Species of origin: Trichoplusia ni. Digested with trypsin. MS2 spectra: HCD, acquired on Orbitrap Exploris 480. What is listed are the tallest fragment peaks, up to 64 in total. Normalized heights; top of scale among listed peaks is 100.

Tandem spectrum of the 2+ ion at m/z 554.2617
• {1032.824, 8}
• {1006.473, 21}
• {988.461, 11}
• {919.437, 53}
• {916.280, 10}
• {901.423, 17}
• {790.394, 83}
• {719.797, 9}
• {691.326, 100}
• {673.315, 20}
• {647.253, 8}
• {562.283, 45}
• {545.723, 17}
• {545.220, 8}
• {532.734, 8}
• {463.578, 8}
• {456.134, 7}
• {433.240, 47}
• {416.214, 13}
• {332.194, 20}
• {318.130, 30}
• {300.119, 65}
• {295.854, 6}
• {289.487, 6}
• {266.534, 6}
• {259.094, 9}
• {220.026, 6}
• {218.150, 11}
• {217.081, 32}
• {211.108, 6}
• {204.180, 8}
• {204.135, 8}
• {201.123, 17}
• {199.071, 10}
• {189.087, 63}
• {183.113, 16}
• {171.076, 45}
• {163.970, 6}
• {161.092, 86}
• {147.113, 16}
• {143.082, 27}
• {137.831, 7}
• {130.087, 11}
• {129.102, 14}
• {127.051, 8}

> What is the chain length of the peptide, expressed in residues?
A total of 10 residues.

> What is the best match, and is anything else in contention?
TSEVEETNAK
Reliability: 0.99

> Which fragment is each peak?
691.326 = y6, 161.092 = a2, 790.394 = y7, 300.119 = b3-H2O, 189.087 = b2, 919.437 = y8, 433.240 = y4, 562.283 = y5, 171.076 = b2-H2O, 217.081 = int SE, 318.130 = b3, 1006.473 = y9, 332.194 = y3, 673.315 = y6-H2O, 901.423 = y8-H2O, 201.123 = y2-NH3, 147.113 = y1, 129.102 = y1-H2O, 416.214 = y4-NH3, 218.150 = y2, 130.087 = y1-NH3, 988.461 = y9-H2O, 199.071 = int SE-H2O, 259.094 = int EE

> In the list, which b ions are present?
b2 and b3.